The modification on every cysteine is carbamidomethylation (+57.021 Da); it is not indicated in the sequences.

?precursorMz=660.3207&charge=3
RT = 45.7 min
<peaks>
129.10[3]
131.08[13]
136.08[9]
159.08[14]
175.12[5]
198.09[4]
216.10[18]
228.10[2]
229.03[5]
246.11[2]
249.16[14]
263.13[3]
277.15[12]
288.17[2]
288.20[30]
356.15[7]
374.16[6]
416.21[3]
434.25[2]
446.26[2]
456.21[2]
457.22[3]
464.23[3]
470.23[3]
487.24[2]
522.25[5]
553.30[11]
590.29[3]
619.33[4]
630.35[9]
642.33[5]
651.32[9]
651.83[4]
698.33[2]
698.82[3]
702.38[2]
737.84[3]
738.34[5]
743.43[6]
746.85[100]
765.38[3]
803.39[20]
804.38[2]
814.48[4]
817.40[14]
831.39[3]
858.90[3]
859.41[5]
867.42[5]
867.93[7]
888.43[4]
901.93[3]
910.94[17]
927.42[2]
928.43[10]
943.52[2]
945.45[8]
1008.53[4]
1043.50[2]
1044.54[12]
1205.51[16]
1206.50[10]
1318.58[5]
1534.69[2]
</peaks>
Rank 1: SASQIPSEREEAQYDLR (confidence 99%)
Elemental formula: C82H131N25O32
Taxon: Homo sapiens
Precursor neutral mass: 1977.940 Da
Specificity: one end was not made by the enzyme
Peak annotations: {"a2": 131.08, "imm. Y": 136.08, "b2": 159.08, "y1": 175.12, "int SQ-H2O": 198.09, "int SQ": 216.10, "b3-H2O": 228.10, "b3": 246.11, "y2": 288.20, "b4-H2O": 356.15, "b4": 374.16, "b5-NH3": 470.23, "b5": 487.24, "y9++": 590.29, "y11++": 698.33, "b13-NH3++": 698.82, "y12-H2O++": 737.84, "y12-NH3++": 738.34, "y12++": 746.85, "y6": 765.38, "y13++": 803.39, "y14-NH3++": 858.90, "y14-NH3++ isotope": 859.41, "y14++": 867.42, "y14++ isotope": 867.93, "y15-H2O++": 901.93, "y15++": 910.94}

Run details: The sample material stems from Homo sapiens. Sample conditions: material: frontal cortex; clinical group: Alzheimer's disease. Protease used: trypsin. Instrument: Orbitrap Eclipse, HCD.